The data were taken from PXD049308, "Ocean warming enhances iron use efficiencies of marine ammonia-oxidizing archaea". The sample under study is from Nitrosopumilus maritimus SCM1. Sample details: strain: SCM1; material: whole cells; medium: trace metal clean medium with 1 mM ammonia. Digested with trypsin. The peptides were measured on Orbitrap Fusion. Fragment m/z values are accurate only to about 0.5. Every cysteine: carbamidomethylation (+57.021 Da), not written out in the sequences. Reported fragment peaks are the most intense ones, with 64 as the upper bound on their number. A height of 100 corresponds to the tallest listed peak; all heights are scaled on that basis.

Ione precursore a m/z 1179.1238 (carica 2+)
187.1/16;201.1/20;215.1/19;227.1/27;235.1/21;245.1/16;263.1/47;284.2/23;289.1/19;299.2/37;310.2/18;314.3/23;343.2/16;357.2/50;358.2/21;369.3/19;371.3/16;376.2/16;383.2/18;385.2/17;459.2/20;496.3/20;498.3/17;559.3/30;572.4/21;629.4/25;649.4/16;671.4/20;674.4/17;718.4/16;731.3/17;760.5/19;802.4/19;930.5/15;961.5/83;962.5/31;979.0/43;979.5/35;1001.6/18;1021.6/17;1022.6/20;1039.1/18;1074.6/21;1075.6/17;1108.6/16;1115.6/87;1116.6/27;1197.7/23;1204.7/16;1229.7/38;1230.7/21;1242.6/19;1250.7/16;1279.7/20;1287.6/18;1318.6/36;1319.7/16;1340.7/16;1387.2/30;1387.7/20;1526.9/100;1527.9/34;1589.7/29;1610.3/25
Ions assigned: 201.1: b2, 314.3: b3, 369.3: y3-H2O, 383.2: b4-H2O, 498.3: b5, 731.3: y7, 930.5: y18(2+), 961.5: y9, 962.5: y9 isotope, 979.0: y19(2+), 1001.6: y10-NH3, 1022.6: y20(2+), 1115.6: y11, 1116.6: y11 isotope, 1229.7: y12, 1230.7: y12 isotope, 1242.6: b12, 1526.9: y15, 1527.9: y15 isotope
Top candidate: SILSPADFPSLNPGETASVSVLR
Probability correct: 0.90
Formula: C104H169N27O35 | Calculated monoisotopic mass: 2356.2274 Da | Precursor error: +2.4 ppm | Bonds covered: 9 of 22 | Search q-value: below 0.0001 | Protein match: Peptidase M50 (Nmar_0107, A9A146) | Position in protein: 254-276 | Observed mass: 2356.233 Da | Order taken from the database: S1-I2, A6-F8, P9-L11, P13-G14, E15-T16, A17-R23